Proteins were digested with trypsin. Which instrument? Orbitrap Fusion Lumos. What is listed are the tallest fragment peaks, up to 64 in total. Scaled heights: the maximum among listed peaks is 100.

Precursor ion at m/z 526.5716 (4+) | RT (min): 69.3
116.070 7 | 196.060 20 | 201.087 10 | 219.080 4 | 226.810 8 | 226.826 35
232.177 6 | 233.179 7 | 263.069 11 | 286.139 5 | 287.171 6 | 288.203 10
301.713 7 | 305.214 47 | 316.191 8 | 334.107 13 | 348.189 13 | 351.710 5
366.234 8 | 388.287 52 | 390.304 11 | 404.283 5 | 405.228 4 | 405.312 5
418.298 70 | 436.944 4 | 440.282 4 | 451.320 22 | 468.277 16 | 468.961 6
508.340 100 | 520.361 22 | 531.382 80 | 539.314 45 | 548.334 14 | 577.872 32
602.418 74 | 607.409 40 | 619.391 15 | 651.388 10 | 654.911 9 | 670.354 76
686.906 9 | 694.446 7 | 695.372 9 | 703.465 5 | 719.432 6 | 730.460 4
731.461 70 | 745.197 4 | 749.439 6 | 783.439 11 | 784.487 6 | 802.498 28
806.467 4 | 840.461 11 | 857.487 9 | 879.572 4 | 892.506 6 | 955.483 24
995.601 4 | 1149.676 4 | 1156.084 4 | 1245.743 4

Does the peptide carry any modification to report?
Yes, it is modified: a TMTpro tag on the N-terminus, oxidation on M6, a TMTpro tag on K8 and a TMTpro tag on K11.

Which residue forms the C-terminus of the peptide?
K, lysine.

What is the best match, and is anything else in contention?
(tmtpro)-LIAEAM(ox)DK(tmtpro)VGK(tmtpro) (secure, 99%)

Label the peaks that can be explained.
ion	m/z
y1	451.320
y2	508.340
y3	607.409
y4^2	520.361
y5^2	577.872
y6^2	651.388
y7^2	686.906
b1	418.298
b2	531.382
b3	602.418
b4	731.461
b5	802.498
y6-CH4SO^2	619.391
y7-CH4SO^2	654.911
b5-H2O	784.487
a1	390.304
a4	703.465
internal-AE	201.087
internal-AM(ox)	219.080
internal-M(ox)D	263.069
internal-AM(ox)D	334.107
internal-DK(tmtpro)	548.334
internal-M(ox)DK(tmtpro)	695.372
intact tag	305.214

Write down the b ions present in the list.
b1, b2, b3, b4 and b5.

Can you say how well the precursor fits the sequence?
Theoretical m/z 526.5721; mass error -0.9 ppm.